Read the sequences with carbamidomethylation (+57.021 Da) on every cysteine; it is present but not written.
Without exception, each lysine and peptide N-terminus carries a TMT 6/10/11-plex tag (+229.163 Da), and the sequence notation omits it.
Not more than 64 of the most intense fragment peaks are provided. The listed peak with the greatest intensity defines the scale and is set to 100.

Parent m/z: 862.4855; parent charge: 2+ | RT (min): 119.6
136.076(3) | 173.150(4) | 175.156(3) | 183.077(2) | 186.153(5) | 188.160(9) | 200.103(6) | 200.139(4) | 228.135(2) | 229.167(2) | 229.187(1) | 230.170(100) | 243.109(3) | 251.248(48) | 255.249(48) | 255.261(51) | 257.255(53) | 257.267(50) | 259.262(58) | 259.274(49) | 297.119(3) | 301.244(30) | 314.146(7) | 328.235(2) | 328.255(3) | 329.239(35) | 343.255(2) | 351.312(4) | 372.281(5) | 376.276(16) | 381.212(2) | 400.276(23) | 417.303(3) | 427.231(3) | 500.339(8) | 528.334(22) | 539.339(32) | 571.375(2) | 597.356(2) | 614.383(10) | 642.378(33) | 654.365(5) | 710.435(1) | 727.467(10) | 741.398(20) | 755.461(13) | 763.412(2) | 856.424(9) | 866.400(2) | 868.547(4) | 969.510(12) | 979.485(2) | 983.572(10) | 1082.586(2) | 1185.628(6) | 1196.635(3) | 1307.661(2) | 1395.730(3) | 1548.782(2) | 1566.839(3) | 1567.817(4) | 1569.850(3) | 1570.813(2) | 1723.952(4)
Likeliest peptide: VAQNILDSDYK, 99%
Mods: only the fixed ones
Elemental formula: C71[13C]8H128N16[15N]2O24
Monoisotopic mass: 1722.9558 Da
Precursor mass error: +0.4 ppm
Explained intensity: 49%
Measured neutral mass: 1722.956 Da
Ion assignments: 136.076 is imm(Y); 230.170 is tag ion; 301.244 is a1; 314.146 is int(AQN); 329.239 is b1; 372.281 is a2; 376.276 is y1; 400.276 is b2; 427.231 is int(AQNI); 500.339 is a3; 528.334 is b3; 539.339 is y2; 614.383 is a4; 642.378 is b4; 654.365 is y3; 727.467 is a5; 741.398 is y4; 755.461 is b5; 856.424 is y5; 868.547 is b6; 969.510 is y6; 983.572 is b7; 1082.586 is y7; 1185.628 is b9; 1196.635 is y8; 1307.661 is y9-NH3; 1395.730 is y10; 1723.952 is parent

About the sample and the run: In terms of species, the sample is from Mytilus galloprovincialis. Sample conditions: material: oocytes; multiplexed conditions: seawater control, DMSO 1.5 M, ethylene glycol 1.5 M, each cryoprotectant with flash freezing or monitored slow freezing; fraction: 4. The protease here was trypsin. Instrument: LTQ Orbitrap Elite.